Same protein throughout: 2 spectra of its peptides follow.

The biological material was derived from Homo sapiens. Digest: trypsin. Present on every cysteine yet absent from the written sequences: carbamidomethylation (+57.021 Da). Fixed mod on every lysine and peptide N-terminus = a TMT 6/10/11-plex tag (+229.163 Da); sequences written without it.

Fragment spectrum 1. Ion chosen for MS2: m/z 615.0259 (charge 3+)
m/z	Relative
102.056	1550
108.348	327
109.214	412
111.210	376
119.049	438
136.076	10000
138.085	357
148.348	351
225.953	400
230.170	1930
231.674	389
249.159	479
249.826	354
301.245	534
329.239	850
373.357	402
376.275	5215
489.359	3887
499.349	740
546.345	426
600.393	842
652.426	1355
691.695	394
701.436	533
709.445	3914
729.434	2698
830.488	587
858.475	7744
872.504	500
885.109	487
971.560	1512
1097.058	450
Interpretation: VLGTEELYGYLK
Est. probability: 99%
Labelled peaks: 376.275 = y1; 489.359 = y2; 652.426 = y3; 709.445 = y4; 872.504 = y5; 329.239 = b1; 499.349 = b3; 600.393 = b4; 729.434 = b5; 858.475 = b6; 971.560 = b7; 301.245 = a1; 701.436 = a5; 830.488 = a6; 102.056 = imm(E); 136.076 = imm(Y); 230.170 = cleaved tag

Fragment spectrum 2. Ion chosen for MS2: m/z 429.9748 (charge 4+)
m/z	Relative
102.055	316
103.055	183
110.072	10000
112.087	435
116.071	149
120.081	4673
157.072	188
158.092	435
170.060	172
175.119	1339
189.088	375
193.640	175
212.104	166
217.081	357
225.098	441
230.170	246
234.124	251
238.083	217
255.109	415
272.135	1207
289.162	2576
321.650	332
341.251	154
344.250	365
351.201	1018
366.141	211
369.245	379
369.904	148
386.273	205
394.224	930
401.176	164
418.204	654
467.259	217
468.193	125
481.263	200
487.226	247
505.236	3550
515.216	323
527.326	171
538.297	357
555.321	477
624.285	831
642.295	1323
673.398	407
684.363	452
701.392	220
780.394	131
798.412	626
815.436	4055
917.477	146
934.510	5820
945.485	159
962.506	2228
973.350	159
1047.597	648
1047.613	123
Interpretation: RWENFIHSENR
Est. probability: 99%
Labelled peaks: 175.119 = y1; 289.162 = y2; 418.204 = y3; 505.236 = y4; 642.295 = y5; 321.650 = y5^2; 386.273 = b1; 193.640 = b1^2; 701.392 = b3; 351.201 = b3^2; 815.436 = b4; 962.506 = b5; 538.297 = b6^2; 158.092 = y1-17; 272.135 = y2-17; 401.176 = y3-17; 487.226 = y4-18; 624.285 = y5-18; 555.321 = b2-17; 684.363 = b3-17; 798.412 = b4-17; 945.485 = b5-17; 673.398 = a3; 934.510 = a5; 189.088 = int SE-28; 217.081 = int SE; 225.098 = int HS; 102.055 = imm(E); 110.072 = imm(H); 112.087 = imm(R-17); 120.081 = imm(F); 230.170 = cleaved tag

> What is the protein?
Casein kinase II subunit alpha' (CSNK2A2, P19784).

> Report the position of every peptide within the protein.
VLGTEELYGYLK (249-260), RWENFIHSENR (281-291).

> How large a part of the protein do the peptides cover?
23 of 350 residues, which is 7%.